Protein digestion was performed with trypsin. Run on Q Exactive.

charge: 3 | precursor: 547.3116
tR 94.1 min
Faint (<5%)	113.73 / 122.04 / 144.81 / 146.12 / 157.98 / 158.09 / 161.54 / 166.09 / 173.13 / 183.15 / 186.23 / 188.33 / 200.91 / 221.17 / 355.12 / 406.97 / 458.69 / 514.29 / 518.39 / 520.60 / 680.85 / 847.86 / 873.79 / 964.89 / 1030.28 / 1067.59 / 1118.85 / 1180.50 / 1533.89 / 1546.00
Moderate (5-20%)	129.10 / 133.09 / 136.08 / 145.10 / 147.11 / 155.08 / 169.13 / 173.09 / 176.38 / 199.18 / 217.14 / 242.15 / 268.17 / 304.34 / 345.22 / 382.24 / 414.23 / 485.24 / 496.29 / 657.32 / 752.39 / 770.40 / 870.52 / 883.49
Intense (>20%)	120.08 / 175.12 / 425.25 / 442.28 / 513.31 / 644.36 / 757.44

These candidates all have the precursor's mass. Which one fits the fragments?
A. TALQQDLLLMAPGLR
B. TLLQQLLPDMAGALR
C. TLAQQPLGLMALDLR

Answer: A (TALQQDLLLMAPGLR). Counting the matched b and y ions gives 12 for A, 1 for B and 2 for C.

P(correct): 99%
Ions assigned:
| m/z | ion |
|---|---|
| 175.12 | y1+ |
| 345.22 | y3+ |
| 442.28 | y4+ |
| 513.31 | y5+ |
| 644.36 | y6+ |
| 757.44 | y7+ |
| 870.52 | y8+ |
| 173.09 | b2+ |
| 414.23 | b4+ |
| 657.32 | b6+ |
| 770.40 | b7+ |
| 883.49 | b8+ |
| 158.09 | y1-NH3+ |
| 425.25 | y4-NH3+ |
| 496.29 | y5-NH3+ |
| 155.08 | b2-H2O+ |
| 268.17 | b3-H2O+ |
| 752.39 | b7-H2O+ |
| 145.10 | a2+ |
| 242.15 | LQ internal |
| 485.24 | LQQD internal |